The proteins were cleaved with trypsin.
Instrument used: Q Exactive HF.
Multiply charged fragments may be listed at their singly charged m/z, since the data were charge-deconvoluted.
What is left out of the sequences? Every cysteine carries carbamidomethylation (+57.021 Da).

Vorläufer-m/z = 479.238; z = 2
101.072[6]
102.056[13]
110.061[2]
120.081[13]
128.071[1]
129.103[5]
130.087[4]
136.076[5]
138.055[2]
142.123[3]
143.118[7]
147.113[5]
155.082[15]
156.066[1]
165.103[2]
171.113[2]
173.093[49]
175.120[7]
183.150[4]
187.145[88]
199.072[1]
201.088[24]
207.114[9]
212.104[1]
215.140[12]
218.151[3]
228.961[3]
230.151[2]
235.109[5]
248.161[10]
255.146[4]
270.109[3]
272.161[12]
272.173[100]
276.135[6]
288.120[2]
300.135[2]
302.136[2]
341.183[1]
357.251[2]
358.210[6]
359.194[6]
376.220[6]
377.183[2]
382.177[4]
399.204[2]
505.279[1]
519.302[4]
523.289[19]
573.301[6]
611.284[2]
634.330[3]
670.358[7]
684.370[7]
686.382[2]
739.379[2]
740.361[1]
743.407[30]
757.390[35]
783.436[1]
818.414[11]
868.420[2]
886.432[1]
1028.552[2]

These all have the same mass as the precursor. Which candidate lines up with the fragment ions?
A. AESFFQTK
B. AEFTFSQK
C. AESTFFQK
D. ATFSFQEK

Which one? A, AESFFQTK. b and y ion matches: 9 for A, 4 for B, 6 for C and 3 for D.

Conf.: almost certain, 99%
Peak identities: {"immonium Q": 101.072, "immonium E": 102.056, "immonium F": 120.081, "y1-H2O": 129.103, "y1-NH3": 130.087, "y1": 147.113, "a2": 173.093, "b2": 201.088, "y2-H2O": 230.151, "y2": 248.161, "b3-H2O": 270.109, "b3": 288.120, "y3-H2O": 358.210, "y3-NH3": 359.194, "y3": 376.220, "internal-FQT": 377.183, "internal-SFF": 382.177, "y4-H2O": 505.279, "y4": 523.289, "y5": 670.358, "y6-H2O": 739.379, "y6-NH3": 740.361, "y6": 757.390, "y7-H2O": 868.420, "y7": 886.432}